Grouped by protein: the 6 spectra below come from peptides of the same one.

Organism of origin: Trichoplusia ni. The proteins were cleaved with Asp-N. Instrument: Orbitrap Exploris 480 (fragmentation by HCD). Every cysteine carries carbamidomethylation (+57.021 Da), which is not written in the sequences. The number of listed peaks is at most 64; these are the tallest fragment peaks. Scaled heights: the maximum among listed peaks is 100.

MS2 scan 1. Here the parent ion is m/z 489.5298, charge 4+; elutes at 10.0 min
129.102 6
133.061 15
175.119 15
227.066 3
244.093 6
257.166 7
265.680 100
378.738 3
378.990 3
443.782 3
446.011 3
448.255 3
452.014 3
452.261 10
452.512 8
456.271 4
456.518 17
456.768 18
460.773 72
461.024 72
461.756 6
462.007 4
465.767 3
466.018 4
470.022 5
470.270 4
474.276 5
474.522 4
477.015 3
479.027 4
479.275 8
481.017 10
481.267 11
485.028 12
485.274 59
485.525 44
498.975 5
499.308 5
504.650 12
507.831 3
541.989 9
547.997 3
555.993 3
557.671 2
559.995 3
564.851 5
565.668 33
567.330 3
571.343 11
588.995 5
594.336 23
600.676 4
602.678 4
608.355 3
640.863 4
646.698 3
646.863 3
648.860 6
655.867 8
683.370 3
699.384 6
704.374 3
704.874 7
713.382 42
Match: DQAEARRNKVKEARKR (very strong, 99%)
Fragment assignments: [(265.680, "y4++"), (461.024, "y15++++ isotope"), (460.773, "y15++++"), (485.274, "precursor-NH3++++"), (485.525, "precursor-NH3++++ isotope"), (713.382, "b12++"), (594.336, "b15+++"), (175.119, "y1"), (485.028, "precursor-H2O++++"), (504.650, "y12+++"), (571.343, "y14+++"), (257.166, "y4-NH3++"), (704.874, "b12-NH3++"), (648.860, "b11++"), (244.093, "b2"), (564.851, "y9++"), (507.831, "y8++"), (704.374, "b12-H2O++"), (227.066, "b2-NH3"), (443.782, "y7++")]

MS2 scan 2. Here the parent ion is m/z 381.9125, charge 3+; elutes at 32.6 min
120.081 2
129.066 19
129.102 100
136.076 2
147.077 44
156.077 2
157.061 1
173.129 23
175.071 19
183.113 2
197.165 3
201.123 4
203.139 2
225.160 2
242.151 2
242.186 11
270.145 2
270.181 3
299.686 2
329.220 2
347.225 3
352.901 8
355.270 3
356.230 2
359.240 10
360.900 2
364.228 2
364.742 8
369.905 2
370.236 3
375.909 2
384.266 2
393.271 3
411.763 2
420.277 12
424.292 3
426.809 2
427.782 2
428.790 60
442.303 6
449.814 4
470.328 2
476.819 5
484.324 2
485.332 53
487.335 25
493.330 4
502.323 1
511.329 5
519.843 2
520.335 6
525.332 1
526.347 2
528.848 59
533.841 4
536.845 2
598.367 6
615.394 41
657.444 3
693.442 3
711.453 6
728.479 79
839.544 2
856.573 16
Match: SSLKLQKRLA (very strong, 99%)
Fragment assignments: [(728.479, "y6"), (428.790, "y7++"), (528.848, "y9++"), (485.332, "y8++"), (147.077, "a2"), (615.394, "y5"), (487.335, "y4"), (173.129, "internal SL-CO"), (175.071, "b2"), (856.573, "y7"), (420.277, "y7-NH3++"), (242.186, "internal LK"), (359.240, "y3"), (352.901, "y9+++"), (364.742, "y6++"), (598.367, "y5-NH3"), (520.335, "y9-NH3++"), (711.453, "y6-NH3"), (442.303, "internal SLKL"), (511.329, "b5-H2O"), (476.819, "y8-NH3++"), (201.123, "internal SL"), (355.270, "internal LKL"), (839.544, "y7-NH3"), (329.220, "internal SLK"), (375.909, "precursor-H2O+++"), (270.145, "b3-H2O"), (183.113, "internal SL-H2O"), (526.347, "internal LQKR"), (299.686, "y5-NH3++"), (242.151, "internal LQ"), (519.843, "y9-H2O++"), (356.230, "y6-NH3++"), (203.139, "y2"), (157.061, "b2-H2O")]

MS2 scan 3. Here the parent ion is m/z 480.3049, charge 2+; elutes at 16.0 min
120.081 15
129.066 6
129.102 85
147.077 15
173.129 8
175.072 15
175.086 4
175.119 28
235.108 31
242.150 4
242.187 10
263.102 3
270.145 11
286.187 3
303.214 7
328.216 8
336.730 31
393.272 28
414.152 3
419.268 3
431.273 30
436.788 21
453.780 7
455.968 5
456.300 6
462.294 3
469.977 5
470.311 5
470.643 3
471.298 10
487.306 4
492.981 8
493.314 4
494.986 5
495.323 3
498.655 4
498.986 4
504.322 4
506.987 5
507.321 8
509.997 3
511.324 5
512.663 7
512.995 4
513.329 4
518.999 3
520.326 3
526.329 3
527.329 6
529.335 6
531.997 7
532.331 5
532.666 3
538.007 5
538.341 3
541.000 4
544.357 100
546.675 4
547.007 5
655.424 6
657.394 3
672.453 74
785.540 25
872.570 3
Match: SSLKLQKR (very strong, 99%)
Fragment assignments: [(544.357, "y4"), (672.453, "y5"), (336.730, "y5++"), (431.273, "y3"), (175.119, "y1"), (393.272, "y6++"), (785.540, "y6"), (436.788, "y7++"), (175.072, "b2"), (147.077, "a2"), (270.145, "b3-H2O"), (242.187, "internal LK"), (471.298, "precursor-H2O++"), (328.216, "y5-NH3++"), (303.214, "y2"), (655.424, "y5-NH3"), (527.329, "y4-NH3"), (529.335, "b5"), (511.324, "b5-H2O"), (242.150, "internal LQ"), (286.187, "y2-NH3"), (872.570, "y7"), (657.394, "b6")]

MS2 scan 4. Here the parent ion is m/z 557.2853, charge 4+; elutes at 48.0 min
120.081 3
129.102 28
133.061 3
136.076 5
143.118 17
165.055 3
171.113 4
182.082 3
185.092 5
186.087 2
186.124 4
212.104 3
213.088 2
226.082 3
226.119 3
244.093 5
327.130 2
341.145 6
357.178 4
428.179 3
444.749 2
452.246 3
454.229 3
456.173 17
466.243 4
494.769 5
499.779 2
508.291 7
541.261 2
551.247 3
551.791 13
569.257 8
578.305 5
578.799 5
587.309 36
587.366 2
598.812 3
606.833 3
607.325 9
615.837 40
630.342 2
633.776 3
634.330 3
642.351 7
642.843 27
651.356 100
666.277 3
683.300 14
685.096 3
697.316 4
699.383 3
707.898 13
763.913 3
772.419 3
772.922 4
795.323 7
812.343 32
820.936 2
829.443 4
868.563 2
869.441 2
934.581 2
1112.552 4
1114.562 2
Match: DPNEINEIANTNSRQNIRK (very strong, 98%)
Fragment assignments: [(651.356, "y11++"), (615.837, "y10++"), (812.343, "b7"), (129.102, "y1-H2O"), (642.843, "y11-NH3++"), (456.173, "b4"), (683.300, "b6"), (707.898, "y12++"), (607.325, "y10-NH3++"), (569.257, "b5"), (508.291, "y8++"), (795.323, "b7-NH3"), (642.351, "y11-H2O++"), (341.145, "internal PNE"), (244.093, "internal NE"), (185.092, "a2"), (829.443, "y14++"), (772.922, "y13++ isotope"), (697.316, "internal PNEINE"), (357.178, "internal NEI"), (763.913, "y13-NH3++"), (454.229, "internal PNEI"), (551.247, "b5-H2O"), (772.419, "y13++"), (606.833, "y10-H2O++"), (428.179, "a4"), (666.277, "b6-NH3"), (212.104, "internal PN"), (226.082, "internal NE-H2O"), (699.383, "y12-NH3++"), (327.130, "b3"), (541.261, "a5"), (499.779, "y8-NH3++"), (186.087, "internal AN"), (213.088, "b2")]

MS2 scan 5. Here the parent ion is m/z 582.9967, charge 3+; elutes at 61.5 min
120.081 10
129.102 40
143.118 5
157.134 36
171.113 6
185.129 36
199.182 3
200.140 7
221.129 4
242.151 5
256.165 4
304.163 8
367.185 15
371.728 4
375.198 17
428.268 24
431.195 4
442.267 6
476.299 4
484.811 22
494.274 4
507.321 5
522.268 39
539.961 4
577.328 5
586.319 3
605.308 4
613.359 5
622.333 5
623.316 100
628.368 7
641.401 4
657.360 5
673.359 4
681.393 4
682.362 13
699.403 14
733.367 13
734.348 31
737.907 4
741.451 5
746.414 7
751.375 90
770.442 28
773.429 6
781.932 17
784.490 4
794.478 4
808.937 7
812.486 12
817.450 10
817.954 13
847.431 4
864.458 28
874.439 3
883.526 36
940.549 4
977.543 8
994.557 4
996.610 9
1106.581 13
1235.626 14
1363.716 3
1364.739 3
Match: IAAKKEELLQTFARE (very strong, 99%)
Fragment assignments: [(623.316, "y5"), (751.375, "y6"), (522.268, "y4"), (185.129, "b2"), (883.526, "b8"), (157.134, "a2"), (734.348, "y6-NH3"), (770.442, "b7"), (864.458, "y7"), (375.198, "y3"), (781.932, "y13++"), (367.185, "y6-H2O++"), (1235.626, "y10"), (682.362, "y11++"), (733.367, "y6-H2O"), (817.954, "y14++ isotope"), (1106.581, "y9"), (817.450, "y14++"), (120.081, "Imm-F"), (996.610, "b9"), (304.163, "y2"), (977.543, "y8"), (808.937, "y14-NH3++"), (746.414, "y12++"), (200.140, "internal AK"), (442.267, "b8++"), (242.151, "internal LQ"), (613.359, "b11++"), (605.308, "y5-H2O"), (673.359, "y11-H2O++"), (641.401, "b6"), (847.431, "y7-NH3"), (256.165, "b3"), (1363.716, "y11")]

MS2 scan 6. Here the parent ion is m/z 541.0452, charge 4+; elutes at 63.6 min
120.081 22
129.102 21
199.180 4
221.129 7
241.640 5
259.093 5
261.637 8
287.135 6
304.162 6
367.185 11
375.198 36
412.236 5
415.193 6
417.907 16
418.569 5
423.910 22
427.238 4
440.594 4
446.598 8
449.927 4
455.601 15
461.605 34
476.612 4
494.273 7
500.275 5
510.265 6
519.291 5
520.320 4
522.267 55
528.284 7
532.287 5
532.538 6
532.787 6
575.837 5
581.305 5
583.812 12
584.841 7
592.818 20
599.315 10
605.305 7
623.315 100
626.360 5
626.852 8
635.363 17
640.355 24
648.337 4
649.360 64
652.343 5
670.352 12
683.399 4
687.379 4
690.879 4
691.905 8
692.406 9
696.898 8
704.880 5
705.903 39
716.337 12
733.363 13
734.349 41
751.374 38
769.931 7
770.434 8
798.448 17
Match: EERIAAKKEELLQTFARE (very strong, 99%)
Fragment assignments: [(623.315, "y5"), (649.360, "b11++"), (522.267, "y4"), (734.349, "y6-NH3"), (705.903, "b12++"), (751.374, "y6"), (375.198, "y3"), (640.355, "b11-H2O++"), (120.081, "Imm-F"), (592.818, "b10++"), (798.448, "b7"), (733.363, "y6-H2O"), (670.352, "b6"), (583.812, "b10-H2O++"), (367.185, "y6-H2O++"), (599.315, "b5"), (696.898, "b12-H2O++"), (770.434, "b13++ isotope"), (261.637, "y4++"), (769.931, "b13++"), (605.305, "y5-H2O"), (304.162, "y2"), (510.265, "b4-H2O"), (287.135, "y2-NH3"), (415.193, "b3"), (581.305, "b5-H2O"), (519.291, "b9-H2O++"), (500.275, "internal KEEL"), (259.093, "b2"), (652.343, "b6-H2O")]

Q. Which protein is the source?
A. Ribosomal protein L19 (LOC113496638, A0A7E5VTX2).

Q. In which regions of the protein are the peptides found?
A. SSLKLQKR (2-9), SSLKLQKRLA (2-11), DPNEINEIANTNSRQNIRK (25-43), DQAEARRNKVKEARKR (157-172), EERIAAKKEELLQTFARE (174-191), IAAKKEELLQTFARE (177-191).

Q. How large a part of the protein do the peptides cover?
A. 63 of 200 residues covered (32%).